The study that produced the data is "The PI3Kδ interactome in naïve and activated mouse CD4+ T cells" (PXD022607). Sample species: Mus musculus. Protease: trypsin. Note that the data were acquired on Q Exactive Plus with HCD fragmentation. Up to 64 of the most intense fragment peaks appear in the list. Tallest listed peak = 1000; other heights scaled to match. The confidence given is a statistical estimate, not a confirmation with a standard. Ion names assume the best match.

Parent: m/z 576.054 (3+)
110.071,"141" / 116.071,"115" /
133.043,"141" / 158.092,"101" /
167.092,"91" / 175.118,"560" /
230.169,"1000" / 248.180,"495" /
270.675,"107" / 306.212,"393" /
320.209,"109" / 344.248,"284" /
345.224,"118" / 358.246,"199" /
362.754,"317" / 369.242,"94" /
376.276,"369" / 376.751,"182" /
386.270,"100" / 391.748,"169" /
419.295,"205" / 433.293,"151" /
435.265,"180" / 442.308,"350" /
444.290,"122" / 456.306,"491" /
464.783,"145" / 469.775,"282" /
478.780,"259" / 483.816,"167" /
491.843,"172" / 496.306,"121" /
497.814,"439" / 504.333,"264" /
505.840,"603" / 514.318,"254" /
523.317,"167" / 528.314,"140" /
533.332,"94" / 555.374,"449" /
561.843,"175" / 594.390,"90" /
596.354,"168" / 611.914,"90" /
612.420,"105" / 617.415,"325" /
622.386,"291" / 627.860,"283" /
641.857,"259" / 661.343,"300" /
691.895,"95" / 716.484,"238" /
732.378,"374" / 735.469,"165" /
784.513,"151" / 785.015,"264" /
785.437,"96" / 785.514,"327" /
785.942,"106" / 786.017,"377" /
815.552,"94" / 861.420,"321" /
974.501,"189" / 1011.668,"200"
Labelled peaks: 376.276 -> y1, 504.333 -> y2, 617.415 -> y3, 716.484 -> y4, 815.552 -> y5, 1011.668 -> y7, 358.246 -> b3++, 456.306 -> b5++, 505.840 -> b6++, 555.374 -> b7++, 611.914 -> b8++, 230.169 -> intact tag, 612.420 -> b8++ iso1
Candidate: [TMT6plex]-GAK[TMT6plex]PVVVLQK[TMT6plex] [99%]
Formula: C72[13C]12H147N16[15N]3O18; Matched intensity: 29%; Source protein: Nipped-B-like protein (Nipbl, Q6KCD5); Organism: Mus musculus; Neutral mass: 1725.140 Da; Order not fixed by the main ion series: G1-K3, P4-V5